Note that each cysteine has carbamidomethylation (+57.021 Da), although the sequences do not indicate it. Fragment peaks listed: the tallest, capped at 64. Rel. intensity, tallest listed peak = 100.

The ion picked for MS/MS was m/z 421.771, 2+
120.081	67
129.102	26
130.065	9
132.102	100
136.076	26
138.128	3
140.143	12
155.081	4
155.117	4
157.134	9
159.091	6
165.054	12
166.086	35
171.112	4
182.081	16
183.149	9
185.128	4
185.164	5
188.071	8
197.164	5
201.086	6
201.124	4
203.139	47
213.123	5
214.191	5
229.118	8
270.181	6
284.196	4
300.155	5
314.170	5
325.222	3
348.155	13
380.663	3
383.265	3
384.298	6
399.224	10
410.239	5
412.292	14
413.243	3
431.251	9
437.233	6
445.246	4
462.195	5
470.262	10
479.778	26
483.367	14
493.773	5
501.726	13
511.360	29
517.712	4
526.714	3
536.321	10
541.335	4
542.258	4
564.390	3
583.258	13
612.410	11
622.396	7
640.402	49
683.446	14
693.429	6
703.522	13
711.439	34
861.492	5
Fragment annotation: y_1 = 132.102, y_2 = 203.139, y_4 = 431.251, b_4 = 412.292, b_5 = 511.360, b_6 = 640.402, b_7 = 711.439, y_2-18 = 185.128, y_3-18 = 314.170, y_4-18 = 413.243, b_6-18 = 622.396, b_7-18 = 693.429, a_2 = 214.191, a_4 = 384.298, a_5 = 483.367, a_6 = 612.410, a_7 = 683.446, internal-GLV = 270.181, internal-IGL = 284.196, internal-VEA = 300.155, internal-IGLV = 383.265, internal-GLVE = 399.224
Hits:
#1 KIGLVEAL 0.98
Modifications: none
Calculated monoisotopic mass: 841.5273 Da
Intensity explained: 47%
Bonds covered: 4 of 7
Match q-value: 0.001
From protein: DnaJ homolog subfamily A member 2 (DNAJA2, O60884)
Position in protein: 272-279
Measured neutral mass: 841.527 Da

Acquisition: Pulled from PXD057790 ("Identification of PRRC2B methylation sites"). The sample originates from Homo sapiens. Conditions of this sample: strain: HEK 293T; extract: chymotrypsin digest. Enzyme used for proteolysis: chymotrypsin. MS instrument: Q Exactive | fragmentation: HCD.